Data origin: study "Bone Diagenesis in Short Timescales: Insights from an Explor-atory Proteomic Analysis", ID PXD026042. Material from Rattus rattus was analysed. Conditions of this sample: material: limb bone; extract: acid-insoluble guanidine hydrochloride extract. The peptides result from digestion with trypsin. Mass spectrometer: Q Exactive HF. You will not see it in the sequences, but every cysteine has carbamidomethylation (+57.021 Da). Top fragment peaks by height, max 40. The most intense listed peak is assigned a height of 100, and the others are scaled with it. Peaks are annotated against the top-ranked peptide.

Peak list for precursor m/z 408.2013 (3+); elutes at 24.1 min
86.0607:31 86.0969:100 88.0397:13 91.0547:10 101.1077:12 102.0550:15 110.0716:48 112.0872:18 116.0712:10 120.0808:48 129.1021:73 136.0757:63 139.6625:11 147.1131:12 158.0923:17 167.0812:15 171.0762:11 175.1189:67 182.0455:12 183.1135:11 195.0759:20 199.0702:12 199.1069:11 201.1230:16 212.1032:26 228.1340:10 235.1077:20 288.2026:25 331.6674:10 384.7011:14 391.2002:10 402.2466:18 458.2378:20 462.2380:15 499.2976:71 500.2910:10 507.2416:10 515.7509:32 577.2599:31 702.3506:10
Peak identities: 175.1189 y1 +R, 288.2026 y2 +L, 402.2466 y3 +N, 499.2976 y4 +P, 391.2002 b3 +KDF, 462.2380 b4 +A, 577.2599 b5 +D, 158.0923 y1-NH3, 101.1077 a1, 212.1032 int(PN), 228.1340 int(NL), 86.0969 imm(L/I), 88.0397 imm(D), 112.0872 imm(R-NH3), 120.0808 imm(F)
Putative IDs:
  KDFADM(ox)PNLR (99%)
Modifications: oxidation on M6
Error: +0.7 ppm
Matched intensity: 49%
Bond coverage: 7 of 9
Order not fixed by the main ion series: K1-F3